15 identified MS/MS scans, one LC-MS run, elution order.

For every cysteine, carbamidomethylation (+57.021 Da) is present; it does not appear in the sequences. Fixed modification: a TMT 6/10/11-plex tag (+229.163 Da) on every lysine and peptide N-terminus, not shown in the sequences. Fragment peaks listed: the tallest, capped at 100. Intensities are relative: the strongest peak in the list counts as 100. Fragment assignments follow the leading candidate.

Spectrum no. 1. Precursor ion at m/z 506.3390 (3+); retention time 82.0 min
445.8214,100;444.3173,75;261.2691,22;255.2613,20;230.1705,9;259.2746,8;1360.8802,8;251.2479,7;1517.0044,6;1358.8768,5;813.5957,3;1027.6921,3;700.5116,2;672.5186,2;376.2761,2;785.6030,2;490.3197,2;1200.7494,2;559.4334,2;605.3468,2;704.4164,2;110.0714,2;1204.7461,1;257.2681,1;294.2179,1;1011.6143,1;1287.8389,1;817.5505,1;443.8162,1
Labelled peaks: tag ion 230.1705; parent 1517.0044; b3 813.5957; b5 1027.6921; b2 700.5116; a2 672.5186; y1 376.2761; a3 785.6030; y2 490.3197; a1 559.4334; y3 605.3468; y4 704.4164; b1++ 294.2179
Rank 1: KLIVDNK
How sure: highly likely
Next best: KLLVDNK (less likely)
Mass alone cannot separate the I and L versions.
Formula: C61[13C]12H128N13[15N]3O17

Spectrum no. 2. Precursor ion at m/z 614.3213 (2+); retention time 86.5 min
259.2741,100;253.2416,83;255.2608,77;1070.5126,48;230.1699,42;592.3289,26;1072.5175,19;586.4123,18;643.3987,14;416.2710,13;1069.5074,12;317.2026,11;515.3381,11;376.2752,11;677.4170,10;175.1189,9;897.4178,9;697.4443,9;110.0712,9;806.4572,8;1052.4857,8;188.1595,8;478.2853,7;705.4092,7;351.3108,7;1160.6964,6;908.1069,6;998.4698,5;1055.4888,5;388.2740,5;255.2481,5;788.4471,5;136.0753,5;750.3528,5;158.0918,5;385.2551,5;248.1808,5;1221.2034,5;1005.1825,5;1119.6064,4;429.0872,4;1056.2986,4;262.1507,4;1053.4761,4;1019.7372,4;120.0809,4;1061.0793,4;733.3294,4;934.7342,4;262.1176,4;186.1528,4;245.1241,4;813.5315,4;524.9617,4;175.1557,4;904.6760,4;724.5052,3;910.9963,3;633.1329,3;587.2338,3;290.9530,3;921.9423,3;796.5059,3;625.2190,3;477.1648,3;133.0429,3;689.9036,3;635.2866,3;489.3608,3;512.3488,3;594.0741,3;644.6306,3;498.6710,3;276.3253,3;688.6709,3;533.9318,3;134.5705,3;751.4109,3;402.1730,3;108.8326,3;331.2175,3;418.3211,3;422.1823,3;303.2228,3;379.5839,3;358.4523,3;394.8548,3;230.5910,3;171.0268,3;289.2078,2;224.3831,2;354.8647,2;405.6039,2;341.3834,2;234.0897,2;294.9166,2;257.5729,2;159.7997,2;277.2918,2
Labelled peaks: tag ion 230.1699; b3 592.3289; a4 677.4170; y1 175.1189; y7 897.4178; b5 806.4572; b2 478.2853; b4 705.4092; b5-H2O 788.4471; y6 750.3528; y1-NH3 158.0918; y2 262.1507; imm. F 120.0809; y6-NH3 733.3294; y4++ 262.1176; y2-NH3 245.1241; imm. C(cam) 133.0429; b1 331.2175; y3 422.1823; a1 303.2228
Rank 1: TFNITCSR
How sure: highly likely
Formula: C49[13C]4H87N14[15N]O16S | Species: Mytilus galloprovincialis

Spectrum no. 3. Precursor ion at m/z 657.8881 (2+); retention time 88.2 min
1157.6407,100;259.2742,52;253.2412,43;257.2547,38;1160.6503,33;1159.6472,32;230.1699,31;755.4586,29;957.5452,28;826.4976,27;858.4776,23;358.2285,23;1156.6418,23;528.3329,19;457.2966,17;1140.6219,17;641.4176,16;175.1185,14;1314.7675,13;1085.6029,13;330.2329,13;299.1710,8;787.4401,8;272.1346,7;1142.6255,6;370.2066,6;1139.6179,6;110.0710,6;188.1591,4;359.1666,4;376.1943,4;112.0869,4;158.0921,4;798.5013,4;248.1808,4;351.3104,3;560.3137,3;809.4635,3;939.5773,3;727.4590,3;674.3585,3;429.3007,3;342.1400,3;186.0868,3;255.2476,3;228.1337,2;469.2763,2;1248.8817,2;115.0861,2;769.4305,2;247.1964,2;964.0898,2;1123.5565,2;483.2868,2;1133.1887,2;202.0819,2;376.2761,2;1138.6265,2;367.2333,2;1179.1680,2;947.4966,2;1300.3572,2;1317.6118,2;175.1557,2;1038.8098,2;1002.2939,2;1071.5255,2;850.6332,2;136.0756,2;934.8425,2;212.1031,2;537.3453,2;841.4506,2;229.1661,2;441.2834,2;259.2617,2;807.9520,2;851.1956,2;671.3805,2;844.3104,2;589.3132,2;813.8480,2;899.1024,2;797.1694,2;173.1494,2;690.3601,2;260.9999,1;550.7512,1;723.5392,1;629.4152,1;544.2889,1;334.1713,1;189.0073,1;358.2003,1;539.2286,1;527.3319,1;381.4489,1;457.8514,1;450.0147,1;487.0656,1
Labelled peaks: tag ion 230.1699; b5 755.4586; y9 957.5452; b6 826.4976; y8 858.4776; b1 358.2285; b3 528.3329; b2 457.2966; b4 641.4176; y1 175.1185; parent 1314.7675; a1 330.2329; int. ALN 299.1710; y7 787.4401; y2-NH3 272.1346; int. ALNA 370.2066; y3-NH3 359.1666; y3 376.1943; imm. R-NH3 112.0869; y1-NH3 158.0921; a6 798.5013; y5 560.3137; b6-NH3 809.4635; b7 939.5773; y6 674.3585; a2 429.3007; y7-H2O 769.4305; y8-NH3 841.4506
Rank 1: QVALNAISNR
How sure: almost certain
Formula: C53[13C]4H100N17[15N]O17 | Species: Mytilus galloprovincialis

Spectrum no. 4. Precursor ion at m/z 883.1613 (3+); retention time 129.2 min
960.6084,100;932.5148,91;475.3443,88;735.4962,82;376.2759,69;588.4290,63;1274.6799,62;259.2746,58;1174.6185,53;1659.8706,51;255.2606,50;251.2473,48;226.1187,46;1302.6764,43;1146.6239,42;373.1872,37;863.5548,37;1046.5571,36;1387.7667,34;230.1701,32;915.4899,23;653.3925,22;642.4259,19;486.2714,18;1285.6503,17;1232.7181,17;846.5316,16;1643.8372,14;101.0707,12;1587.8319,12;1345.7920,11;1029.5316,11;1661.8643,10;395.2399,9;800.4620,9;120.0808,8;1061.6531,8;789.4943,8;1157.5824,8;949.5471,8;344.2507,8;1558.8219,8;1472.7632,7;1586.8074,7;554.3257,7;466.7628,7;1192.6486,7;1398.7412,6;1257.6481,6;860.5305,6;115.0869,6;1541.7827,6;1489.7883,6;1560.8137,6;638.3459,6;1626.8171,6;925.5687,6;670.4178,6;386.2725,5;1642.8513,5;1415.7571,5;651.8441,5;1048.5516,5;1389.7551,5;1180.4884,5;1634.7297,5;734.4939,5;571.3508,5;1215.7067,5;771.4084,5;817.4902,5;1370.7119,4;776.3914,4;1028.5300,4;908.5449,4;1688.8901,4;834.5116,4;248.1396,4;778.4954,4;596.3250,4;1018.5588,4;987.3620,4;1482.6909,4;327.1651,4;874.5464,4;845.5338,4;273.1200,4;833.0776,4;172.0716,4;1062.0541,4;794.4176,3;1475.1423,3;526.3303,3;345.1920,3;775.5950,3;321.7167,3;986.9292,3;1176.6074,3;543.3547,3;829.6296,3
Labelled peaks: y6 960.6084; b6 932.5148; y2 475.3443; y4 735.4962; y1 376.2759; y3 588.4290; a9 1274.6799; b8 1174.6185; int. PQ 226.1187; b9 1302.6764; a8 1146.6239; int. PQF 373.1872; y5 863.5548; b7 1046.5571; a10 1387.7667; tag ion 230.1701; b6-NH3 915.4899; b4-NH3 653.3925; a4 642.4259; int. PQFI 486.2714; b9-NH3 1285.6503; y9 1232.7181; y5-NH3 846.5316; imm. Q 101.0707; y10 1345.7920; b7-NH3 1029.5316; b5-NH3 800.4620; imm. F 120.0808; y7 1061.6531; a5 789.4943; b8-NH3 1157.5824; b3-NH3 554.3257; b6++ 466.7628; b10-NH3 1398.7412; b4 670.4178; b1 386.2725; b10 1415.7571; b9++ 651.8441; b3 571.3508; b5 817.4902; a7 1018.5588; int. TPQ 327.1651; int. GNT 273.1200; int. GN 172.0716; a3 543.3547
Rank 1: RGQVFDNQQIGNTPQFIVK
How sure: almost certain
Formula: C113[13C]8H193N31[15N]2O33 | Species: Mytilus galloprovincialis

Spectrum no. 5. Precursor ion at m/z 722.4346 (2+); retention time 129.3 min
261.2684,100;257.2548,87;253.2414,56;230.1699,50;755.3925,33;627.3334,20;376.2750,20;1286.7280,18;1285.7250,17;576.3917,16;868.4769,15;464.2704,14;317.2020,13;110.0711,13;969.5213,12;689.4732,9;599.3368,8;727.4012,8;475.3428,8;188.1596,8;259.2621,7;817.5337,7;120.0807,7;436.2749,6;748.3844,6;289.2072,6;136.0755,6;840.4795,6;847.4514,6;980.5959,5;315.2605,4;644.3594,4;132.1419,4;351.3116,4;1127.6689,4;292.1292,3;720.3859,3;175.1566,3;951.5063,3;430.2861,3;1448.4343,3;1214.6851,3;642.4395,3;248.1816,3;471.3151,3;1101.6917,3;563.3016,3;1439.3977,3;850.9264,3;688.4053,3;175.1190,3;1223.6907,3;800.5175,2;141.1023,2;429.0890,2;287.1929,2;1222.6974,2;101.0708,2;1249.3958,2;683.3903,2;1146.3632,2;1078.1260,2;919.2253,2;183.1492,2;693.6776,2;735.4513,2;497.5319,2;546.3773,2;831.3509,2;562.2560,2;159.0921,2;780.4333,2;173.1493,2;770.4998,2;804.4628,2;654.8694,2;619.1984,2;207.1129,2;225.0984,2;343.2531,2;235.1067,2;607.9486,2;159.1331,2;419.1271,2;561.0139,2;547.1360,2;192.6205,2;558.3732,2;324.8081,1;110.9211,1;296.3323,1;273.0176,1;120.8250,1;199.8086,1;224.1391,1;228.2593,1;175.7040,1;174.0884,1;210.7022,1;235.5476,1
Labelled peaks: tag ion 230.1699; b4 755.3925; b3 627.3334; y1 376.2750; y3 576.3917; b5 868.4769; b2 464.2704; b1 317.2020; b6 969.5213; y4 689.4732; a3 599.3368; a4 727.4012; y2 475.3428; y5 817.5337; imm. F 120.0807; a2 436.2749; a1 289.2072; imm. Y 136.0755; a5 840.4795; y6 980.5959; y7 1127.6689; b6-H2O 951.5063; imm. Q 101.0708
Rank 1: SFYQITVK
How sure: almost certain
Formula: C63[13C]8H112N12[15N]2O17 | Species: Mytilus galloprovincialis

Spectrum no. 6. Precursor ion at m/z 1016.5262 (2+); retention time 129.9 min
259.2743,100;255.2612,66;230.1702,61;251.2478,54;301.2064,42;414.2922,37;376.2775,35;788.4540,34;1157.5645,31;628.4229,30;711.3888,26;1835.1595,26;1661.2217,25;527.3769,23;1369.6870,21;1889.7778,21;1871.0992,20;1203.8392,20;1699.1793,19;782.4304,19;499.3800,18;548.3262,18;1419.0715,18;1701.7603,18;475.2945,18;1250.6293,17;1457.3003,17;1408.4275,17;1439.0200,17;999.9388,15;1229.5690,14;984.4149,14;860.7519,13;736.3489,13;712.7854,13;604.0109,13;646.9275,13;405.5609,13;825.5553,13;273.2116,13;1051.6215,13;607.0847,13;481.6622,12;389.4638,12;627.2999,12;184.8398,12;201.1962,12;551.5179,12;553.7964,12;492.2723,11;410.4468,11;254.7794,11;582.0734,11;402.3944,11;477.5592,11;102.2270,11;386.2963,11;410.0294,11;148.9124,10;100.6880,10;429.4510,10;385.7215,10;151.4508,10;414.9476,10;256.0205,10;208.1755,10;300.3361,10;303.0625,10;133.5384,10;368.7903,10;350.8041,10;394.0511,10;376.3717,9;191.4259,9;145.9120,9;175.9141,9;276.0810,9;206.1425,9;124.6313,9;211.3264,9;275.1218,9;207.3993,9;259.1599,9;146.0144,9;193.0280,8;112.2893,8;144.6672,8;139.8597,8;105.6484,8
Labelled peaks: tag ion 230.1702; b1 301.2064; b2 414.2922; y1 376.2775; b5 788.4540; y8 1157.5645; b4 628.4229; y4 711.3888; b3 527.3769; y5 782.4304; a3 499.3800; y3 548.3262; b9 1250.6293; a1 273.2116; a2 386.2963
Rank 1: AILTCSPDYAYGDK
How sure: almost certain
Formula: C85[13C]8H144N18[15N]2O28S | Species: Mytilus galloprovincialis

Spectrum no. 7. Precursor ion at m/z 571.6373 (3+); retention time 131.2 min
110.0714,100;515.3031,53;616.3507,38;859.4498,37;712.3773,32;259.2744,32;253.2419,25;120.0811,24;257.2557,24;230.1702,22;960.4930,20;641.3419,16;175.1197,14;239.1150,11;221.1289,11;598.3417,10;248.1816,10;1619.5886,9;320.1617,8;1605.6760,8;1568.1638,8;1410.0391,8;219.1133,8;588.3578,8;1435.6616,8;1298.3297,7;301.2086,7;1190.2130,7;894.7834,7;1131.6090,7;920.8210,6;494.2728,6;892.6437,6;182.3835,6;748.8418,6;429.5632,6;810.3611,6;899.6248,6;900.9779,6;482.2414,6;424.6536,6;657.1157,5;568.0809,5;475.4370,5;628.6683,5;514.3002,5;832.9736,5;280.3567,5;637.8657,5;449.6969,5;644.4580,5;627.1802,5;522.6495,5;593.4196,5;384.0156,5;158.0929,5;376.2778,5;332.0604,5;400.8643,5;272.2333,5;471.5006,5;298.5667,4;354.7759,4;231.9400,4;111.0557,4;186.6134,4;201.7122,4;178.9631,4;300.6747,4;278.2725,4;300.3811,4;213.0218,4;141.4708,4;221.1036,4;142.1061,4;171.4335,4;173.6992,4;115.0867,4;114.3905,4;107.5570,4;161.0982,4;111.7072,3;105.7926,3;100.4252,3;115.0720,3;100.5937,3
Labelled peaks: imm. H 110.0714; b3 515.3031; b4 616.3507; y7 859.4498; y6 712.3773; imm. F 120.0811; tag ion 230.1702; y8 960.4930; y5 641.3419; y1 175.1197; int. TH 239.1150; b4-H2O 598.3417; int. TFA 320.1617; int. FA 219.1133; a4 588.3578; b1 301.2086; y4 494.2728; y1-NH3 158.0929; int. TH-H2O 221.1036
Rank 1: AVDTHTFAFATFR
How sure: almost certain
Formula: C77[13C]4H118N19[15N]O21

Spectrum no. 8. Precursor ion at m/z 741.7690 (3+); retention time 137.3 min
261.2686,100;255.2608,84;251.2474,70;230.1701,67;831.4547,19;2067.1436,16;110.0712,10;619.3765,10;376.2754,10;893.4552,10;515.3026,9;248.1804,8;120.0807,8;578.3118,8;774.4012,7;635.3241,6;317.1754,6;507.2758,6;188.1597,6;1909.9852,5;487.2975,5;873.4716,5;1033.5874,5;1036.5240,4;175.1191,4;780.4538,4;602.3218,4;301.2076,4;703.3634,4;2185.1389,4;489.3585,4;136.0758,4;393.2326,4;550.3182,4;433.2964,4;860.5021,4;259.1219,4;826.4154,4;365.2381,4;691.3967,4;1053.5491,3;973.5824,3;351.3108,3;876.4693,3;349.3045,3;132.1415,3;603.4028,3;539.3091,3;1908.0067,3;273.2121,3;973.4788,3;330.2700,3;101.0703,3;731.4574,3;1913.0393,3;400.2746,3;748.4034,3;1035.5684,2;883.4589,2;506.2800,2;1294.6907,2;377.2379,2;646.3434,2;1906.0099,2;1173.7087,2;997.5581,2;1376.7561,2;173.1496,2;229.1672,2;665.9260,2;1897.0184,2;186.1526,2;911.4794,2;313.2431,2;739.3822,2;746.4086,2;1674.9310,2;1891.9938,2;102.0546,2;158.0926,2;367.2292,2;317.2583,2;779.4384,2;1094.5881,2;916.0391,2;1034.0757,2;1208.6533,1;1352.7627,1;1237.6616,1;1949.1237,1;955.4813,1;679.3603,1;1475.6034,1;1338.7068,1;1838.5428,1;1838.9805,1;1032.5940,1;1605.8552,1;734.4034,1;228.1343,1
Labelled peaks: tag ion 230.1701; y1 376.2754; b6 893.4552; b3 578.3118; b2 507.2758; y6++ 487.2975; y2 489.3585; imm. Y 136.0758; b1 393.2326; a3 550.3182; y5 860.5021; a1 365.2381; b4 691.3967; y6 973.5824; y3 603.4028; imm. Q 101.0703; y4 731.4574; y7++ 665.9260; imm. E 102.0546; y12++ 916.0391
Rank 1: YNALSDKLEQNLK
How sure: highly likely
Formula: C91[13C]12H170N21[15N]3O29 | Species: Mytilus galloprovincialis

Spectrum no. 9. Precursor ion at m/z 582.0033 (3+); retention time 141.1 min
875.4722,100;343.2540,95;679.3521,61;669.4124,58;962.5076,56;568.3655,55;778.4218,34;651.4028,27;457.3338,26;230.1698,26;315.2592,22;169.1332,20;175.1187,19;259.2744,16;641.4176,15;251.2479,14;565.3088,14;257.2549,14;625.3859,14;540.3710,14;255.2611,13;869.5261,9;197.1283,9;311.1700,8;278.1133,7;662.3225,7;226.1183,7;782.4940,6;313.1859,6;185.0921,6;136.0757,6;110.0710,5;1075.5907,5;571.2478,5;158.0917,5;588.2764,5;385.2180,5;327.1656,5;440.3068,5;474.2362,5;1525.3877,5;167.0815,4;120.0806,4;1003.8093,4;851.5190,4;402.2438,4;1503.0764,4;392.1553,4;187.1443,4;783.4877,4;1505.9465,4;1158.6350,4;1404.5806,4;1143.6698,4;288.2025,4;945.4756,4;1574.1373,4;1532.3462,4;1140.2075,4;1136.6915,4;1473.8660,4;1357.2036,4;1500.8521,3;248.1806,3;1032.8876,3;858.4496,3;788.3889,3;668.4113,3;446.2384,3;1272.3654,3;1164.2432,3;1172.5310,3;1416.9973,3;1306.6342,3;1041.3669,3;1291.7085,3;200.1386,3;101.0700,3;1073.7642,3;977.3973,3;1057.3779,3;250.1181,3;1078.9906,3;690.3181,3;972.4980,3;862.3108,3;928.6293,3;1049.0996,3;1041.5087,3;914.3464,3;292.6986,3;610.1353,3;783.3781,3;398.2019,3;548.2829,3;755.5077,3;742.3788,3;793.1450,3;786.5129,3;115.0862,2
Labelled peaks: y7 875.4722; b1 343.2540; y5 679.3521; b4 669.4124; y8 962.5076; b3 568.3655; y6 778.4218; b4-H2O 651.4028; tag ion 230.1698; a1 315.2592; int. PV-CO 169.1332; y1 175.1187; a4 641.4176; y4 565.3088; a3 540.3710; b6 869.5261; int. PV 197.1283; int. PVN 311.1700; int. NY 278.1133; y5-NH3 662.3225; int. PQ 226.1183; b5 782.4940; int. SP 185.0921; imm. Y 136.0757; y9 1075.5907; y1-NH3 158.0917; int. PVNYN 588.2764; y3-NH3 385.2180; int. PQT 327.1656; b2 440.3068; int. PVNY 474.2362; int. SP-H2O 167.0815; b6-H2O 851.5190; y3 402.2438; int. NYN 392.1553; y10-H2O 1158.6350; y2 288.2025; y8-NH3 945.4756; y7-NH3 858.4496; imm. Q 101.0700; int. NY-CO 250.1181; int. SPVN 398.2019; y4-NH3 548.2829
Rank 1: LPQTLSPVNYNIR
How sure: almost certain
Formula: C76[13C]4H131N20[15N]O22 | Species: Mytilus galloprovincialis

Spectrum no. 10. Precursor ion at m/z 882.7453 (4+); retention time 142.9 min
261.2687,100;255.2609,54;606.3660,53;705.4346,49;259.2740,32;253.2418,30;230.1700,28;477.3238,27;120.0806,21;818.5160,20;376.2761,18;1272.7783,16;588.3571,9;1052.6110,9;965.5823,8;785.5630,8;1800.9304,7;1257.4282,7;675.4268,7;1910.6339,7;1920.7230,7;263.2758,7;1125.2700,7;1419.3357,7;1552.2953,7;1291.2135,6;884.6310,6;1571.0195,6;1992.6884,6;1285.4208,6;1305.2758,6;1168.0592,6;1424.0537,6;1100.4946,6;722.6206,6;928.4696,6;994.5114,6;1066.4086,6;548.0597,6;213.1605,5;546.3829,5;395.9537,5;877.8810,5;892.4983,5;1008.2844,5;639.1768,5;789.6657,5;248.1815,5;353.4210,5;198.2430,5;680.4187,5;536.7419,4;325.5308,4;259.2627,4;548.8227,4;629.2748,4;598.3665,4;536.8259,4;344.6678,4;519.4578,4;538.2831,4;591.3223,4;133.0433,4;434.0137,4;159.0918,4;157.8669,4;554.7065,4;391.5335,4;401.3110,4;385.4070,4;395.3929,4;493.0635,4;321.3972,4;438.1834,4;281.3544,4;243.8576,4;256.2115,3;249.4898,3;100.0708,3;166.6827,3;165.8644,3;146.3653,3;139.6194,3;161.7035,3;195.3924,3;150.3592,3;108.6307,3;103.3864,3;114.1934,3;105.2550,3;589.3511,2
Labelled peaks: y3 606.3660; y4 705.4346; tag ion 230.1700; y2 477.3238; imm. F 120.0806; y5 818.5160; y1 376.2761; b8 1272.7783; y3-H2O 588.3571; y7 1052.6110; y6 965.5823; b3 785.5630; b4 884.6310; imm. C(cam) 133.0433; imm. W 159.0918
Rank 1: KVVVTATDKWGAEDQCSFLVETK
How sure: highly likely
Formula: C147[13C]16H263N33[15N]4O46S | Species: Mytilus galloprovincialis

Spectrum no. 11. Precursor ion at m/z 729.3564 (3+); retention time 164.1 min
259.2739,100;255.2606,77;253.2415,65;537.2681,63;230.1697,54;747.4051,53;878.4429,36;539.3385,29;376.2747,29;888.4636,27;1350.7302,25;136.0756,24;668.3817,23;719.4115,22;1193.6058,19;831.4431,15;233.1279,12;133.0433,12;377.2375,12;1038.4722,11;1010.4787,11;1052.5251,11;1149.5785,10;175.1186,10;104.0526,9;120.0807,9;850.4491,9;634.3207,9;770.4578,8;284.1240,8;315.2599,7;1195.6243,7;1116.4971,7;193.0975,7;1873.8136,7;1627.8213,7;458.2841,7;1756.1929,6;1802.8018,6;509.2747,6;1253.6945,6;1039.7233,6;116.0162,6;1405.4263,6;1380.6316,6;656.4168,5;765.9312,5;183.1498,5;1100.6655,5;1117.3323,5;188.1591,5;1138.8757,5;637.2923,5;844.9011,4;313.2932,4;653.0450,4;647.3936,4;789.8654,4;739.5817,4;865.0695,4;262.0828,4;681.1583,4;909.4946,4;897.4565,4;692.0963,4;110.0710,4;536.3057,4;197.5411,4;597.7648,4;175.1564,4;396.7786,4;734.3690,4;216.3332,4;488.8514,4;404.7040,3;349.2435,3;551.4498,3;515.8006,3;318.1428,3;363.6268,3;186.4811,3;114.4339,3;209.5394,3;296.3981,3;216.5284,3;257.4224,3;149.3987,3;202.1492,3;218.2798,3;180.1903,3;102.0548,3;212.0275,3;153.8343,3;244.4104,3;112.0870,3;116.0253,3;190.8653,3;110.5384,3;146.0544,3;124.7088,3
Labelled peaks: b2 537.2681; tag ion 230.1697; b4 747.4051; b5 878.4429; y2 539.3385; y1 376.2747; y5 888.4636; imm. Y 136.0756; y3 668.3817; a4 719.4115; y4 831.4431; imm. C(cam) 133.0433; b1 377.2375; b6 1038.4722; a6 1010.4787; imm. M 104.0526; imm. F 120.0807; a5 850.4491; b3 634.3207; a2 509.2747; a1 349.2435; int. PYG 318.1428; imm. E 102.0548
Rank 1: FCPIMCPYGYEYK
How sure: almost certain
Formula: C96[13C]8H150N18[15N]2O25S3 | Species: Mytilus galloprovincialis

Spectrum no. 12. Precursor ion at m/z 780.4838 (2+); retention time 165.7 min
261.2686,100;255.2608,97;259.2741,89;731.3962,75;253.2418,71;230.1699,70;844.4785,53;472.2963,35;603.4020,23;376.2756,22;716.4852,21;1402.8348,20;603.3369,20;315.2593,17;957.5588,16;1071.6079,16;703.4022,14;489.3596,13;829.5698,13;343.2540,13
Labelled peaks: b4 731.3962; tag ion 230.1699; b5 844.4785; b2 472.2963; y3 603.4020; y1 376.2756; y4 716.4852; b3 603.3369; a1 315.2593; b6 957.5588; b7 1071.6079; a4 703.4022; y2 489.3596; y5 829.5698; b1 343.2540
Rank 1: LEMQIINLK
How sure: almost certain
Formula: C65[13C]8H128N14[15N]2O18S | Species: Mytilus galloprovincialis

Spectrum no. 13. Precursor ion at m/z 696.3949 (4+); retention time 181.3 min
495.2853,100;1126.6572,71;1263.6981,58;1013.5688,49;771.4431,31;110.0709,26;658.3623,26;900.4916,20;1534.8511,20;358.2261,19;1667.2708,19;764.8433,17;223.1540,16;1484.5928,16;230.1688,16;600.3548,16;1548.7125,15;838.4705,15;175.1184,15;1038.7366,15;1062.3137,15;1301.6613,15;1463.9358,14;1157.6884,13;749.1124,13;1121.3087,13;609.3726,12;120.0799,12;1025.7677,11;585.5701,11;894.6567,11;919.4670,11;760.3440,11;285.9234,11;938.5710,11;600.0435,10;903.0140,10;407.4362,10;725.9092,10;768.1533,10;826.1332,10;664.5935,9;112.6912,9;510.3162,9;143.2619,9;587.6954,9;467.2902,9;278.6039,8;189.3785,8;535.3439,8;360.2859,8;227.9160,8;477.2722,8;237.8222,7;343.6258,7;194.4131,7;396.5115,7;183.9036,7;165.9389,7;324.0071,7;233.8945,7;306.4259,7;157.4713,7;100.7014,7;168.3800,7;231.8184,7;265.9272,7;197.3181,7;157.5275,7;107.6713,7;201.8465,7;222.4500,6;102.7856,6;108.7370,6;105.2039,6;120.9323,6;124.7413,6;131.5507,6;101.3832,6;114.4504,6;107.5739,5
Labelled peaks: b2 495.2853; y9 1126.6572; y10 1263.6981; y8 1013.5688; y6 771.4431; imm. H 110.0709; y5 658.3623; y7 900.4916; y13 1534.8511; b1 358.2261; tag ion 230.1688; y1 175.1184; a2 467.2902; b2-H2O 477.2722
Rank 1: QHLLAVGDNAGTLHILEIPWSLR
How sure: highly likely
Formula: C124[13C]4H205N34[15N]O34 | Species: Mytilus galloprovincialis

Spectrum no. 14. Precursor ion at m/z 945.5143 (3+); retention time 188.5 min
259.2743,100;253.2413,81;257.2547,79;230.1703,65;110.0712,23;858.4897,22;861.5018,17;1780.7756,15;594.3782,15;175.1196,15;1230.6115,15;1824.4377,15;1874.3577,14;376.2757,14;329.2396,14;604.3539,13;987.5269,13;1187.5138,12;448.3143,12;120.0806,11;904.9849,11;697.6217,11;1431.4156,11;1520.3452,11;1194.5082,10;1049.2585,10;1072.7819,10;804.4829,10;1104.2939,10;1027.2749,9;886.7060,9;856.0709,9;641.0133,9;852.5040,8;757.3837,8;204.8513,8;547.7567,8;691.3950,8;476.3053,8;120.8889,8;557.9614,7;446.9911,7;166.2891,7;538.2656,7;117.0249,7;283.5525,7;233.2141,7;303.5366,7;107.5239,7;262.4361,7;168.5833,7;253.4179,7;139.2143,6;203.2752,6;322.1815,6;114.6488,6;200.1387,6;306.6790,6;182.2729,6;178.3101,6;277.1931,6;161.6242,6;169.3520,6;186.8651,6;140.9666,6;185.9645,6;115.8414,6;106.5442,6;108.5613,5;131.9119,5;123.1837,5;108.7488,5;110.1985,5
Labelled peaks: tag ion 230.1703; y8 858.4897; b6 861.5018; y1 175.1196; y11 1230.6115; b1 329.2396; b3 604.3539; y9 987.5269; a2 448.3143; imm. F 120.0806; b5 804.4829; b4 691.3950; b2 476.3053
Rank 1: VFQSLGWEAKENEGPLTAMLR
How sure: almost certain
Formula: C122[13C]8H206N30[15N]2O36S | Species: Mytilus galloprovincialis

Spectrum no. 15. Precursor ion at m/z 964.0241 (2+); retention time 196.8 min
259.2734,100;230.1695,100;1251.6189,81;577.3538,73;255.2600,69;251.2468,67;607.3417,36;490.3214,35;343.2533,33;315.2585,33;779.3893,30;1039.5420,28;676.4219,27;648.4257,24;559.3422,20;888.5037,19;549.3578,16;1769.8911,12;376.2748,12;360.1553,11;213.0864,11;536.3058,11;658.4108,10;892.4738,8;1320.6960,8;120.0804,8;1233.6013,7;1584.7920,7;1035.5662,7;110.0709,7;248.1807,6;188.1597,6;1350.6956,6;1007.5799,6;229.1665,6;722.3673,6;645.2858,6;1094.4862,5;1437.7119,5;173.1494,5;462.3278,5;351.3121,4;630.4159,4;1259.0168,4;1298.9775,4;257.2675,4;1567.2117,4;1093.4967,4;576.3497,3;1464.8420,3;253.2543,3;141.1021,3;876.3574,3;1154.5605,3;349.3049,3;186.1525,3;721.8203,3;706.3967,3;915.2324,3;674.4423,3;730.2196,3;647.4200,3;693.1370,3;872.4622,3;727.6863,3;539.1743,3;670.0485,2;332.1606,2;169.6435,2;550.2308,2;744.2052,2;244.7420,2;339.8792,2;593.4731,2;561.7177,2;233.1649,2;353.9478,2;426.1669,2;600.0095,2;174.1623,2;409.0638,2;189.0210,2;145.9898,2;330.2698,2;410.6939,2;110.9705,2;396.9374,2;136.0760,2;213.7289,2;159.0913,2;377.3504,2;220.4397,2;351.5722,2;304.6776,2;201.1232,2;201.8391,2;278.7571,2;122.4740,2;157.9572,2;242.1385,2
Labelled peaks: tag ion 230.1695; y9 1251.6189; b3 577.3538; y3 607.3417; b2 490.3214; b1 343.2533; a1 315.2585; y5 779.3893; y7 1039.5420; b4 676.4219; a4 648.4257; b3-H2O 559.3422; b6 888.5037; a3 549.3578; y1 376.2748; int. PDF 360.1553; int. PD 213.0864; y2 536.3058; b4-H2O 658.4108; y6 892.4738; b10 1320.6960; imm. F 120.0804; y9-H2O 1233.6013; y12 1584.7920; b7 1035.5662; y10 1350.6956; a7 1007.5799; y4 722.3673; int. PDFIGD 645.2858; y11 1437.7119; a2 462.3278; y8 1154.5605
Rank 1: IFSVPDFIGDACK
How sure: almost certain
Formula: C83[13C]8H141N17[15N]2O24S | Species: Mytilus galloprovincialis

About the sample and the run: This sample is of Mytilus galloprovincialis origin. The sample: run type: fraction series; material: gills; mixed conditions: control, solvent control (acetone) and TDCPP 10 µg/L at 7 and 28 days; extract: high pH reversed-phase peptide fraction; fraction: fraction 7. The protease here was trypsin. Acquisition instrument: LTQ Orbitrap Elite.